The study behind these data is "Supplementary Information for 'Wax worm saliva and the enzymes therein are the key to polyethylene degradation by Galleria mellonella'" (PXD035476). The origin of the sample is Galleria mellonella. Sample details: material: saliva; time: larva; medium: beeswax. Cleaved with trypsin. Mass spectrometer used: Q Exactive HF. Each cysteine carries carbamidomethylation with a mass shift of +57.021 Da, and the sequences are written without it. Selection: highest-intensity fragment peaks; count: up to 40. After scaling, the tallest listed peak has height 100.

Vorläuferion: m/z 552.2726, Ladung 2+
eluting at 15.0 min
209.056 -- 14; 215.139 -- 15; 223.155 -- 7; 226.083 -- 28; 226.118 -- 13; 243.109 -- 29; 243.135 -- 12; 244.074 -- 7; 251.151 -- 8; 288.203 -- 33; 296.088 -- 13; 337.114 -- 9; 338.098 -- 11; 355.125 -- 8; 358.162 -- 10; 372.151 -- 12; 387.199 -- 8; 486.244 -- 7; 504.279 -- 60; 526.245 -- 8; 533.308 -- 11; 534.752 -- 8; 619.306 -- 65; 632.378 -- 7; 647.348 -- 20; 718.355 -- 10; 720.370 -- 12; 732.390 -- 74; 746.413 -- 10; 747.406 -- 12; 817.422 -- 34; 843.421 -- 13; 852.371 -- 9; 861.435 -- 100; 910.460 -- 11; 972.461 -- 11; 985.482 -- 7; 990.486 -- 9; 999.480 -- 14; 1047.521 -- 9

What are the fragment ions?
y2 at 288.203 | y4 at 504.279 | y5 at 619.306 | y6 at 732.390 | y7 at 861.435 | b2 at 243.109 | b3 at 372.151 | y7-H2O at 843.421 | y8-NH3 at 972.461 | y8-H2O++ at 486.244 | b2-NH3 at 226.083 | b3-NH3 at 355.125 | internal-EL-CO at 215.139 | internal-EL at 243.135 | internal-ELD at 358.162

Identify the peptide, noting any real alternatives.
NQELDSEIR
ID confidence: 99%

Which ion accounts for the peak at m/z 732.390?
Peak at m/z 732.390, assigned y6: the last 6 residues (LDSEIR), charge 1+.

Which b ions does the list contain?
b2 and b3.

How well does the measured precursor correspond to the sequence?
The mass error is +4.7 ppm, as the calculated m/z is 552.2700.